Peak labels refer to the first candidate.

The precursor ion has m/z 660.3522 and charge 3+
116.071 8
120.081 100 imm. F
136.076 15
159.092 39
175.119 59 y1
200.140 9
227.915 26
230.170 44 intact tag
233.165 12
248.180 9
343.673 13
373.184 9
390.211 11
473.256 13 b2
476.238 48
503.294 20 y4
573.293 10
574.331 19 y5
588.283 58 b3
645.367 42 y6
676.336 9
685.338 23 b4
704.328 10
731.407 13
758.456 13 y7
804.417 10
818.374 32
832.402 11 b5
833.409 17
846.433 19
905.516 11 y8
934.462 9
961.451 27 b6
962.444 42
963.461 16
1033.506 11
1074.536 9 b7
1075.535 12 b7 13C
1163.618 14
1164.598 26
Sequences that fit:
1. (+229.16)-QDDPFELFIAATNIR, very high, 99%
Formula: C87[13C]4H140N21[15N]O27 | Mass error: -0.8 ppm | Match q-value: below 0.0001 | Protein: RNA cytidine acetyltransferase (NAT10, Q9H0A0) | Residues: 89-103 | Taxon: Homo sapiens | Stretches of unproven order: Q1-D2, T12-I14

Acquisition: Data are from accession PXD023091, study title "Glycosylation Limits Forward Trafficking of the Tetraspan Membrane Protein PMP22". The sample is from Homo sapiens. The sample: strain: HEK293; material: cell lysate; treatment: anti-myc co-immunoprecipitation (PMP22 bait); extract: anti-myc immunoprecipitate; method: TMT 6-plex, MudPIT LC-MS/MS. Protein digestion was performed with trypsin. The fragments were produced by HCD.